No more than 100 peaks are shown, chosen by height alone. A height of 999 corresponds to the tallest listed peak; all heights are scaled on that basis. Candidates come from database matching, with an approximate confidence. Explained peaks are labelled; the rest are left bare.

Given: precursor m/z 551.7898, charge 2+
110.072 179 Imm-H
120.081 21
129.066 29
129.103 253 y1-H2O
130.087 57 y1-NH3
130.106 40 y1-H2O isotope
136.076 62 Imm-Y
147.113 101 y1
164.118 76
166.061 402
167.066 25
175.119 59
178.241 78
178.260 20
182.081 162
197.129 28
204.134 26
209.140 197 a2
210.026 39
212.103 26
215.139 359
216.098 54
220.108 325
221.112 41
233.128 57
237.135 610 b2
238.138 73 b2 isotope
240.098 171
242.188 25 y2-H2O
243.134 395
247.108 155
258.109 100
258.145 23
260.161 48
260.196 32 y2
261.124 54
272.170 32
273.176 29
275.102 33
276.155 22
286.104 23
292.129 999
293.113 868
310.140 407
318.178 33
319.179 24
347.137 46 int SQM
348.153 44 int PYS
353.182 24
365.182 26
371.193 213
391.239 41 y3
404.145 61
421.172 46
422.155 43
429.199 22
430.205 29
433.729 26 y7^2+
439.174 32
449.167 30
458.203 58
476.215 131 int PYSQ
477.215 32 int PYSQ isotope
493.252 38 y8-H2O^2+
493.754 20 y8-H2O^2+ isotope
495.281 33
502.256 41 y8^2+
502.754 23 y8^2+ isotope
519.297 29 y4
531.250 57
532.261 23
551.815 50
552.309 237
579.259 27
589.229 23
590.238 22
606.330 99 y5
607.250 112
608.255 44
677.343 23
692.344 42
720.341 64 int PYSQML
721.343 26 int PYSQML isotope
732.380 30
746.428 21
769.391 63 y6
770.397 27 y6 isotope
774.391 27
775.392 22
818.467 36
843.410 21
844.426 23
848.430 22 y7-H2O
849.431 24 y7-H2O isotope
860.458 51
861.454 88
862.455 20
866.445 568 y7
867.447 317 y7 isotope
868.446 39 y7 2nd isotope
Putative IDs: {"VHPYSQMLK": "firm"}
Elemental formula: C50H79N13O13S; Calculated monoisotopic mass: 1101.5641 Da; Precursor error: +0.9 ppm; Matched intensity: 33%; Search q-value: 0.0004; Protein: Nitroreductase (Moth_1212, Q2RJ63); Protein's organism: Moorella thermoacetica; Order not fixed by the main ion series: none

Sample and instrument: organism=Moorella thermoacetica ATCC 39073. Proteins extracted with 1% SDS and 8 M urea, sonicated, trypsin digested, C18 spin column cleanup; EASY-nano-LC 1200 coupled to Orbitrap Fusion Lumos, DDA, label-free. Conditions of this sample: strain: ATCC 39073. Protease used: trypsin. Spectra from Orbitrap Fusion Lumos, fragmentation method HCD.